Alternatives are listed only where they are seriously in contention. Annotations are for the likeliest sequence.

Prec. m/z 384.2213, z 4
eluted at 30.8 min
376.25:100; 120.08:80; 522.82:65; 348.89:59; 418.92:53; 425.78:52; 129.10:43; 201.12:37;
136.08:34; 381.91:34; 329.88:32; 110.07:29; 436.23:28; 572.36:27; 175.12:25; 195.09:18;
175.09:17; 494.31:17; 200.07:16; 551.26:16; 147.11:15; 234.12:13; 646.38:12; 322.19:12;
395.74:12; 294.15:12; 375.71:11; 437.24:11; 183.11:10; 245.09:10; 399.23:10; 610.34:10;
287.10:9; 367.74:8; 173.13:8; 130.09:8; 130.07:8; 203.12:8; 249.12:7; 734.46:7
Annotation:
- y1 +R, 175.12
- y6++, 376.25
- y7++ +V, 425.78
- y8++ +H, 494.31
- y8+++, 329.88
- y9++ +G, 522.82
- y9+++, 348.89
- y10++ +V, 572.36
- y10+++, 381.91
- y6-NH3, 734.46
- y6-NH3++, 367.74
- b2-NH3, 245.09
- a2, 234.12
- internal GH, 195.09
- immonium H, 110.07
- immonium F, 120.08
Top candidate: NFEVGHVPLRLPR
ID confidence: very high
Competing matches: nothing close
Molecular formula: C70H112N22O17; Monoisotopic mass: 1532.8576 Da; Mass error: -1.0 ppm; Intensity explained: 59%; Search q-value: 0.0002; Order taken from the database: N1-E3, P8-P12

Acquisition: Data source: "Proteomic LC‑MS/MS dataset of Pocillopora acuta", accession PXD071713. Organism: Pocillopora acuta. Experimental condition: material: whole larvae (pool of 10); time: stage 4 settler. Enzymatic digestion was performed using trypsin. Instrument: Q Exactive HF (fragmentation by HCD).